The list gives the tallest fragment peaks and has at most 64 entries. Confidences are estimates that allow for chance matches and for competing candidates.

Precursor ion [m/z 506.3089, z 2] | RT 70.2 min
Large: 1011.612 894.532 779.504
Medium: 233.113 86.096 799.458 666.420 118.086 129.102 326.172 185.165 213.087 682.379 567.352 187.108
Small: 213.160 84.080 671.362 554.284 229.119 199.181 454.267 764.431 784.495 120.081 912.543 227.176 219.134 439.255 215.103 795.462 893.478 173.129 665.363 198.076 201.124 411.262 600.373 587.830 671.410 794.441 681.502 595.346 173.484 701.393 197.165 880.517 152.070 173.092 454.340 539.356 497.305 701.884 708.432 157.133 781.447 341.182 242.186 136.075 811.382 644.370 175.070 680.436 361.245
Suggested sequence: VLKPDLIDV, secure, 99%
PTMs: none | Monoisotopic mass: 1010.6012 Da | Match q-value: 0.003 | Neutral mass: 1010.603 Da | Stretches of unproven order: P4-L6
Labelled peaks:
immonium K-NH3 84.08
immonium L/I 86.10
y1 118.09
a2 185.17
int(LI-CO) 199.18
int(DL-CO) 201.12
int(PD) 213.09
b2 213.16
y2-H2O 215.10
int(LI) 227.18
int(DL) 229.12
y2 233.11
int(LK) 242.19
int(PDL) 326.17
int(KPD) 341.18
b8-NH3++ 439.26
int(LKPD) 454.27
precursor-H2O++ 497.31
int(PDLID) 554.28
b6 666.42
y6 671.36
b7 779.50
y7-H2O 781.45
y7 799.46
b8 894.53
y8 912.54
precursor 1011.61

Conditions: Species sampled: Homo sapiens. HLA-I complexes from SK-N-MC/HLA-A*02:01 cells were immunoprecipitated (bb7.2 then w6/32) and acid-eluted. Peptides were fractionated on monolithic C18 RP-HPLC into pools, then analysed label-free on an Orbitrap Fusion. Sample conditions: run type: fraction series; strain: SK-N-MC expressing HLA-A*02:01; material: cells; health: Ewing sarcoma; treatment: untreated; extract: HLA class I peptides (bb7.2 immunoprecipitation); fraction: 4. Undigested sample; no protease applied. MS instrument: Orbitrap Fusion.